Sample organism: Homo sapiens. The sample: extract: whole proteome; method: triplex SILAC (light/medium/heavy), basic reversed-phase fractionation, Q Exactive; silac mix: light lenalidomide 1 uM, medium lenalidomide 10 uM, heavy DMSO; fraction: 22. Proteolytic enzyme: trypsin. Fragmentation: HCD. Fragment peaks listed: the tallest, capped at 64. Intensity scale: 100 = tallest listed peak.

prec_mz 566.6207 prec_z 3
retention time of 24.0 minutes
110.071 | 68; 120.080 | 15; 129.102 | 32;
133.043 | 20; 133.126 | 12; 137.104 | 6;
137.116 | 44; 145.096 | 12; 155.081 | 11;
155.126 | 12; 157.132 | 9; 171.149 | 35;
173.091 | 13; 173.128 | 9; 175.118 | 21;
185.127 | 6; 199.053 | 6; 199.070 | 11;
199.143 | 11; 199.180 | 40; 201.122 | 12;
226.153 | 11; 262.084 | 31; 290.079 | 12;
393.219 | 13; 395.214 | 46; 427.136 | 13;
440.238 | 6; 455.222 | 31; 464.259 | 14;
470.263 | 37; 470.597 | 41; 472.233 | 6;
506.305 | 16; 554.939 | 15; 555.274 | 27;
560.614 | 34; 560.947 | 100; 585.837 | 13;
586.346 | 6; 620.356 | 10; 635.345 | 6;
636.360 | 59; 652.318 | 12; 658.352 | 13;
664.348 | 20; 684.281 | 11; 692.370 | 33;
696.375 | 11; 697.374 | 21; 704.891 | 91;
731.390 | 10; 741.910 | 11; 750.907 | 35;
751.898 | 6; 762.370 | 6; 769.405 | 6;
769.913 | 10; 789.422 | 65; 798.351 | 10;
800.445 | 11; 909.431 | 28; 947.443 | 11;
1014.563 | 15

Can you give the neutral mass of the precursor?
(m/z − 1.00728) × 3 = 1696.840 Da.

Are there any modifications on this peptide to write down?
Yes, the peptide has carbamidomethylation on C1.

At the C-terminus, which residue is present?
Residue: arginine (R).

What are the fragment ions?
110.07 -> H immonium; 120.08 -> F immonium; 133.04 -> a1; 155.08 -> int. PG; 157.13 -> int. LA-CO; 175.12 -> y1; 185.13 -> int. LA; 226.15 -> int. PK; 262.08 -> a2; 290.08 -> b2; 393.22 -> y3; 395.21 -> y7^2; 427.14 -> b3; 455.22 -> b7^2; 470.26 -> y12^3; 470.60 -> y12^3 iso1; 506.31 -> y4; 560.61 -> prec-H2O^3; 560.95 -> prec-NH3^3; 585.84 -> y10^2; 635.35 -> y5; 636.36 -> y11^2; 684.28 -> b5; 692.37 -> y6; 696.38 -> y12-NH3^2; 704.89 -> y12^2; 762.37 -> b13^2; 769.41 -> y13^2; 769.91 -> y13^2 iso1; 789.42 -> y7; 909.43 -> b7; 1014.56 -> y9

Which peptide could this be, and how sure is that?
C(+57.02)EHTRPKPGELAFR (firm, 99%)